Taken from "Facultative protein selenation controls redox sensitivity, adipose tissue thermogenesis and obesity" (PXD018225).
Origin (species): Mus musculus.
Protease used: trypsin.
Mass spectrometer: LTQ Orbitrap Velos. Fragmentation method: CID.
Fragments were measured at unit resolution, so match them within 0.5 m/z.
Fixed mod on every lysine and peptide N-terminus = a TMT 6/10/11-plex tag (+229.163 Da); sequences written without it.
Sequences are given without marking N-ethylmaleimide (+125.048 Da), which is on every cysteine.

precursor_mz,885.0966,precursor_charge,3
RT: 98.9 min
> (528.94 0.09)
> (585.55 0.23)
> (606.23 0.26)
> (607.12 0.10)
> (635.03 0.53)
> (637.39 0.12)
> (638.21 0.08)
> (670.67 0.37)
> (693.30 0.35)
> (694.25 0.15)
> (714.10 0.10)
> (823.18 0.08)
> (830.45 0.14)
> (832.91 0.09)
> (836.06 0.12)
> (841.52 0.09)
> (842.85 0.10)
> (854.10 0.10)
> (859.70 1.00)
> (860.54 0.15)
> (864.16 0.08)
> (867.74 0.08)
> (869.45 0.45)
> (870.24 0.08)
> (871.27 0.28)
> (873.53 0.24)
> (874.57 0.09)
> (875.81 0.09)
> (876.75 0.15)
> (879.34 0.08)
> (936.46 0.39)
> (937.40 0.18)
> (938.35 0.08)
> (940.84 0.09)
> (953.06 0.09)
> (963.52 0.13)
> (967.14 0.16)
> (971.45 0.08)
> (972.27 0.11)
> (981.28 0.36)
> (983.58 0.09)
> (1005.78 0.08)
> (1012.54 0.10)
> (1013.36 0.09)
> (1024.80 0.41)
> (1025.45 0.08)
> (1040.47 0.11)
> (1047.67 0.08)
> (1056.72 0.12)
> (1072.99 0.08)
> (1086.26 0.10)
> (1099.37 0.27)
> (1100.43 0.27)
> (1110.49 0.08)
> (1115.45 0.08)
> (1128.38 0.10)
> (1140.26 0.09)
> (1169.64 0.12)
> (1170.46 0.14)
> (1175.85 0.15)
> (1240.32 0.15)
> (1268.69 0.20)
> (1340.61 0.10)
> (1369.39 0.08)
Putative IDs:
- LTESPCALVASQYGWSGNMER, 90%
Formula: C112[13C]4H178N29[15N]O37S2 | Share of listed intensity explained: 49% | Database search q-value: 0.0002 | Source protein: Endoplasmin (Hsp90b1, P08113) | Protein positions: 640-660 | Organism: Mus musculus | Residues the ladder does not order: L1-L8, G17-N18
Assigned peaks: y5 = 606.23, y6 = 693.30, y7 = 879.34, y8 = 936.46, y9 = 1099.37, b8 = 1169.64, b9 = 1268.69, b9²⁺ = 635.03, b10²⁺ = 670.67, b11²⁺ = 714.10, b13²⁺ = 859.70, b15²⁺ = 981.28, b16²⁺ = 1024.80, b18²⁺ = 1110.49, b19²⁺ = 1175.85, b20²⁺ = 1240.32, y5 M+1 = 607.12, y6 M+1 = 694.25, y8 M+1 = 937.40